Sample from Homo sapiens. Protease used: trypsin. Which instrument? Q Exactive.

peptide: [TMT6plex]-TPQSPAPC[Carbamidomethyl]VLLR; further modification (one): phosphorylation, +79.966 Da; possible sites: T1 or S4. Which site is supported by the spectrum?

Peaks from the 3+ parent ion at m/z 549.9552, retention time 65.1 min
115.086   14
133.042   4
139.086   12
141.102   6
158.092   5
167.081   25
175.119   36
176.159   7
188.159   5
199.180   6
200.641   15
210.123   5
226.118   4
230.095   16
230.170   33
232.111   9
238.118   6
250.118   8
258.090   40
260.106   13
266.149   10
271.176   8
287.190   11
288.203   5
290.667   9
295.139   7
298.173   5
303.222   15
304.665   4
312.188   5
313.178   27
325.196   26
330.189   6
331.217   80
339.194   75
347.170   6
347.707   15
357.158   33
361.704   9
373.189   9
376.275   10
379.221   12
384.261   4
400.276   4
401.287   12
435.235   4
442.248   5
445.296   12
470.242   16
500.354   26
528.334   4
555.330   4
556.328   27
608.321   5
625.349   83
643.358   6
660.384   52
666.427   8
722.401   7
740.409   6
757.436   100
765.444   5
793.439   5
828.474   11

ion(s): b1 at 331.217 and b3 at 556.328 | fits: S4 | does not fit: T1. Site: S4. Peptide: [TMT6plex]-TPQS[Phospho]PAPC[Carbamidomethyl]VLLR.

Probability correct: 99%
Peak labels: {"757.436": "y6", "625.349": "b4-H3PO4", "331.217": "b1", "660.384": "y5", "258.090": "internal PC[Carbamidomethyl]", "175.119": "y1", "357.158": "internal PC[Carbamidomethyl]V", "230.170": "cleaved tag", "556.328": "b3", "500.354": "y4", "230.095": "internal PC[Carbamidomethyl]-CO", "470.242": "internal PC[Carbamidomethyl]VL", "303.222": "a1", "260.106": "internal C[Carbamidomethyl]V", "401.287": "y3", "379.221": "y6++", "828.474": "y7", "266.149": "internal PAP", "232.111": "internal C[Carbamidomethyl]V-CO", "373.189": "internal C[Carbamidomethyl]VL", "271.176": "y2-NH3", "722.401": "b5-H3PO4", "740.409": "y6-NH3", "643.358": "y5-NH3", "288.203": "y2", "158.092": "y1-NH3", "793.439": "b6-H3PO4", "384.261": "y3-NH3", "400.276": "a2", "528.334": "a3", "133.042": "imm(C(cam))", "226.118": "internal PQ"}